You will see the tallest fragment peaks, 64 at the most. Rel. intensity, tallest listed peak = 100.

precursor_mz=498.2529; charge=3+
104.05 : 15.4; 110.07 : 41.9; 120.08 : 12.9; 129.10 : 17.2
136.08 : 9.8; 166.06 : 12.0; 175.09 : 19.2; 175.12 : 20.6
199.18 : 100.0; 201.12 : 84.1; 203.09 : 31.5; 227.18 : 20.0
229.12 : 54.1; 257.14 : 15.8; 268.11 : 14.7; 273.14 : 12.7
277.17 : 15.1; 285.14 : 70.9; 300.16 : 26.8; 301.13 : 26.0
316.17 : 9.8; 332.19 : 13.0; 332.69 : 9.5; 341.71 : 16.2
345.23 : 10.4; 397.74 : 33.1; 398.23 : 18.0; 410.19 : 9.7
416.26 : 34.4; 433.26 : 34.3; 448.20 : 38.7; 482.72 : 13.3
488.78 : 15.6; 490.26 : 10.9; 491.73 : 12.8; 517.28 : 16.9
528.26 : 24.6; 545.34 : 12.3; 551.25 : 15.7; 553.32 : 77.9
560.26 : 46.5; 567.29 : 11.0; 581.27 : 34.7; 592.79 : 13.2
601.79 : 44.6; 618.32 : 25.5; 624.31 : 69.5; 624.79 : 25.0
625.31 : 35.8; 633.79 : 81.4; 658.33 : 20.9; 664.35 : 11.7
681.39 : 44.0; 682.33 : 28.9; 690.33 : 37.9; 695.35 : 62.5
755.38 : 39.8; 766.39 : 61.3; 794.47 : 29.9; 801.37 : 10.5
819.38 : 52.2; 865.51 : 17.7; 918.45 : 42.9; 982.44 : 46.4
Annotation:
- imm M, 104.05
- imm H, 110.07
- imm F, 120.08
- imm Y, 136.08
- y(1), 175.12
- a(2), 199.18
- b(2), 227.18
- y(7)++, 410.19
- int(FHY), 448.20
- y(8)-H2O++, 482.72
- y(8)++, 491.73
- y(5)-CH4SO, 517.28
- y(9)-CH4SO++, 528.26
- y(9)-H2O++, 551.25
- y(9)++, 560.26
- y(5), 581.27
- y(10)-CH4SO++, 601.79
- y(6)-CH4SO, 618.32
- y(10)-H2O++, 624.79
- y(10)++, 633.79
- y(11)-CH4SO++, 658.33
- y(6), 682.33
- y(11)++, 690.33
- y(7)-CH4SO, 755.38
- y(7)-H2O, 801.37
- y(7), 819.38
- y(8)-CH4SO, 918.45
- y(8), 982.44
Sequences that fit: {"IIFHYHTGTM(+15.99)TR": 0.99}
Modifications: oxidation on M10; Molecular formula: C67H101N19O18S; Error: +5.1 ppm; Share of listed intensity explained: 46%; Bonds covered: 8 of 11; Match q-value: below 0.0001; Source protein: F420-dependent formate dehydrogenase 1 subunit alpha (fdhA1, Q6LXQ1); Position in protein: 569-580; Order not shown by the fragments: G8-T11
Likely co-fragmented peptide: MALQHAIGR, charge 2, m/z 498.78; its peaks: b(2) 203.09, b(3) 316.17, y(3) 345.23, y(4) 416.26, y(5) 553.32, y(6) 681.39, y(7) 794.47, y(8) 865.51

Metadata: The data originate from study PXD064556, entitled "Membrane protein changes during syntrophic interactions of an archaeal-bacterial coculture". The study's record names Nitratidesulfovibrio vulgaris str. Hildenborough and Methanococcus maripaludis S2. Experimental condition: material: whole cells; medium: CCMA medium, anaerobic, 37 °C; time: stationary phase. Proteins were cut into peptides with trypsin. Acquisition details: instrument Orbitrap Exploris 480, fragmentation HCD.